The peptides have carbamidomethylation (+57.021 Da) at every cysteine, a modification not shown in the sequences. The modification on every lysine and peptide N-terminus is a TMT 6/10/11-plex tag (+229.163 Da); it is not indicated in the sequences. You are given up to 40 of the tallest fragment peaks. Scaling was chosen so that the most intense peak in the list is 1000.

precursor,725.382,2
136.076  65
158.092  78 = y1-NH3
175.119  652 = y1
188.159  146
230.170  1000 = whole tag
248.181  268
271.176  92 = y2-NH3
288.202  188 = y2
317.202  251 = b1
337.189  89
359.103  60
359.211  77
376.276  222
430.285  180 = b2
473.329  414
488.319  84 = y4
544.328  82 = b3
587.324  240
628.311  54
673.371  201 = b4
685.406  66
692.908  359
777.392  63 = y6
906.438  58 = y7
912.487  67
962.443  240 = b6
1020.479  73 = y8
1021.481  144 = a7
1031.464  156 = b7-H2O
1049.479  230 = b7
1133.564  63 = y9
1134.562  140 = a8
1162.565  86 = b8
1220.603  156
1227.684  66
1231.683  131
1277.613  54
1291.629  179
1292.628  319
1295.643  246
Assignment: SLNECESLLR
Confidence: almost certain
PTMs: only the fixed ones
Elemental formula: C57[13C]4H105N16[15N]O21S
Calculated monoisotopic mass: 1448.7496 Da
Bonds covered: 8 of 9
Precursor neutral mass: 1448.749 Da
Order not shown by the fragments: C5-E6

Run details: This sample is of Homo sapiens origin. Experimental condition: material: lung tissue; clinical group: never-smoker lung adenocarcinoma without EGFR or ALK alteration; extract: tryptic peptides, high-pH reversed-phase fraction, global proteome; fraction: 6. Proteolysis: trypsin. The measurements used Q Exactive as the mass spectrometer and HCD for fragmentation.